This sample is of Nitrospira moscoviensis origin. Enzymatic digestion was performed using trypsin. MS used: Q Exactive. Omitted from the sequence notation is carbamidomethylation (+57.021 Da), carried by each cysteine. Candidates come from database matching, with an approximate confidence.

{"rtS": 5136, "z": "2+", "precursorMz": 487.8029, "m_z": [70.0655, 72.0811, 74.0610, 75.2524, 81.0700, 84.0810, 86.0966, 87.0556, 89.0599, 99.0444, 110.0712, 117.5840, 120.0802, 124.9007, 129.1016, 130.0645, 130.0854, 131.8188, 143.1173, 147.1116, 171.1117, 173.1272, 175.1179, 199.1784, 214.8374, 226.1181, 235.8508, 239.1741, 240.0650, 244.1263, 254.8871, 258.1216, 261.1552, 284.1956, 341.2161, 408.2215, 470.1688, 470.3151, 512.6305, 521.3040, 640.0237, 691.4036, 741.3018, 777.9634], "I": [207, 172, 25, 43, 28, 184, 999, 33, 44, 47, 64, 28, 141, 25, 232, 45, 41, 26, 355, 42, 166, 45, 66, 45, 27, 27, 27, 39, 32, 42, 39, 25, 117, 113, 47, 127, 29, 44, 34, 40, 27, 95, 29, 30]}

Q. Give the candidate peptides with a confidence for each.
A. GLLGLIFNK
Conf.: 99%
Alternative assignments: nothing close

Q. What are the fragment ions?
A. immonium K-NH3 = 84.0810 | immonium L/I = 86.0966 | immonium N = 87.0556 | immonium F = 120.0802 | y1-H2O+ = 129.1016 | y1-NH3+ = 130.0854 | a2+ = 143.1173 | y1+ = 147.1116 | b2+ = 171.1117 | y2-NH3+ = 244.1263 | y2+ = 261.1552 | b3+ = 284.1956 | b4+ = 341.2161 | y3+ = 408.2215 | y4+ = 521.3040 | y6+ = 691.4036

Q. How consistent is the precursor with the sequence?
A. The mass error is -4.9 ppm, as the calculated m/z is 487.8053.

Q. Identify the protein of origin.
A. site-specific DNA-methyltransferase (adenine-specific) (NITMOv2_1889, A0A0K2GBR2), residues 89 to 97.

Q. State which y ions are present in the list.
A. y1, y2, y3, y4 and y6.

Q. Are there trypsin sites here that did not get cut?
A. No missed cleavages.